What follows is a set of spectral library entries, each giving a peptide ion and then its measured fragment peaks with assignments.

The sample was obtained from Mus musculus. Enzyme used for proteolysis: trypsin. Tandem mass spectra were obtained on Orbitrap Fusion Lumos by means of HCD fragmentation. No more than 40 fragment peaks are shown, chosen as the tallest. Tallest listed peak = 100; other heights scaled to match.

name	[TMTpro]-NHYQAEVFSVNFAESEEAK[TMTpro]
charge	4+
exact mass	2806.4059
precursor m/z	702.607
#m/z  Relative intensity  annotation
120.081  60  immonium F
178.373  10
199.071  12  internal ES-H2O
201.087  8  internal AE
217.082  15  internal ES
225.196  8
230.170  12
241.082  9  internal EE-H2O
259.092  9  internal EE
305.214  14  tag ion
388.288  12
424.222  21  b4 2+
451.320  83  y1
459.741  22  b5 2+
510.265  10
522.357  65  y2
524.262  94  b6 2+
554.870  15
556.316  13  b2
559.799  12
573.295  11
573.796  97  b7 2+
580.960  13
633.388  8  y3-H2O
647.330  40  b8 2+
651.399  37  y3
661.456  10
681.344  8
681.841  100  b9-H2O 2+
690.847  37  b9 2+
719.379  9  b3
731.375  31  b10-H2O 2+
780.441  14  y4
781.371  14
797.402  40  b11 2+
806.381  7
867.473  16  y5
870.936  10  b12 2+
1047.516  11  b6
1146.584  10  b7
END
How sure: secure

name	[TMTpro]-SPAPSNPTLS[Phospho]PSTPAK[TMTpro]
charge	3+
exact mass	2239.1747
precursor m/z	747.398
#m/z  Relative intensity  annotation
136.062  23
152.057  6
167.081  9
171.113  5  internal PT-CO
181.097  7  internal PT-H2O
199.107  5  internal PT
230.170  8
268.129  7
281.124  6  internal PSN-H2O
299.135  8  internal PSN
305.214  9  tag ion
310.208  13  y3 2+
330.060  18
381.213  7
392.246  26  b1
428.036  8
429.718  6
438.231  16
443.223  83
451.320  29  y1
466.226  9
494.257  100
508.003  7
522.357  14  y2
532.341  10  a3
534.240  19
560.336  55  b3
619.409  81  y3
649.347  7
698.908  6
720.457  9  y4
744.420  9  b5
749.363  7
807.489  7  y5
858.463  41  b6
885.438  11
904.541  9  y6
987.506  25
1056.564  5  b8
1238.670  5  b10-H3PO4
END
How sure: secure